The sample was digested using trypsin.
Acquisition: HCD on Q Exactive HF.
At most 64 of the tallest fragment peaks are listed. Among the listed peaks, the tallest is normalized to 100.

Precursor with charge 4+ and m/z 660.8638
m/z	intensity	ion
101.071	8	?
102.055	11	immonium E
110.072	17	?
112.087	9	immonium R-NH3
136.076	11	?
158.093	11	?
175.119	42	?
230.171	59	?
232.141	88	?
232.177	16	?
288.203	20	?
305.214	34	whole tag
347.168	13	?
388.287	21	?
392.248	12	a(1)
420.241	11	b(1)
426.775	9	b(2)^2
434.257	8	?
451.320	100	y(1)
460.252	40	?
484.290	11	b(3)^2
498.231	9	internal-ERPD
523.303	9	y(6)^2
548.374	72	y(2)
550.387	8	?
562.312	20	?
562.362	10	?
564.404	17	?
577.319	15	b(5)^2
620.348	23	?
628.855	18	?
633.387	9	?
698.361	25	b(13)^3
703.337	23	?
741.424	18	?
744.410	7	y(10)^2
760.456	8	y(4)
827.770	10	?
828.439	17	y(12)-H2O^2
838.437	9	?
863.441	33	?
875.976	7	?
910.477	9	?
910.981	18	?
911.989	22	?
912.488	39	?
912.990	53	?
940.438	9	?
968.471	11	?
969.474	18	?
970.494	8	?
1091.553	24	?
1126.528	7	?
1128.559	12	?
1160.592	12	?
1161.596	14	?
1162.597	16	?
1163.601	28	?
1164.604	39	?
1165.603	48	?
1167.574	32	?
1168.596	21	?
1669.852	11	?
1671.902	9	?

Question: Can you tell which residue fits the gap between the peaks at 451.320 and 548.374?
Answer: Observed difference: 97.054. Matching residue: proline (P). Residue mass: 97.053.

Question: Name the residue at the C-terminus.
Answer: Residue: lysine (K).

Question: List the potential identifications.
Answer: [+304.2071]-DK[+304.2071]DADLAEEERPDPK[+304.2071] - very strong

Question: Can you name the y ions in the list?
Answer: y1, y2, y4, y6 and y10.

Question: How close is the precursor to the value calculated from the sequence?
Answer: The error is +1.4 ppm relative to the theoretical m/z of 660.8629.

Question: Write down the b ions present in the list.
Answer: b1, b2, b3, b5 and b13.

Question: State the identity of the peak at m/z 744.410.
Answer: m/z 744.410, ion y(10)^2, the last 10 residues (LAEEERPDPK), charge 2+.